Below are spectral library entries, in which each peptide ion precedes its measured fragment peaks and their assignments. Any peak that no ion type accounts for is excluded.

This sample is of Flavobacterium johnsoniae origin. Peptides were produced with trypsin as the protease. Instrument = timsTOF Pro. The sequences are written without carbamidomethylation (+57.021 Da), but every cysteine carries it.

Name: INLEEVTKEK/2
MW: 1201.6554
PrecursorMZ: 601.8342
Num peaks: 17
228.1370 4 b2
276.1500 7 y2
341.2170 6 b3
404.2470 7 y3
452.2530 2 b4-H2O
486.2180 3 NLEE internal
505.2920 13 y4
592.8290 5 precursor-H2O^2
604.3680 33 y5
680.3640 2 b6-H2O
698.3770 7 b6
733.4130 24 y6
844.4360 9 y7-H2O
862.4540 37 y7
975.5380 33 y8
1072.5430 6 y9-NH3
1202.6639 100 precursor
Chance of being right: 0.99

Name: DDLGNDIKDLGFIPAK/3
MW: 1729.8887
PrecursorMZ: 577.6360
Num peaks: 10
315.2040 12 y3
472.2420 10 DIKD internal
630.2400 6 b6
632.3810 19 y6
643.3030 11 b12-H2O^2
757.3740 7 b14^2
860.4900 5 y8
1330.7371 19 y12
1387.7640 100 y13
1500.8470 54 y14
Chance of being right: 0.99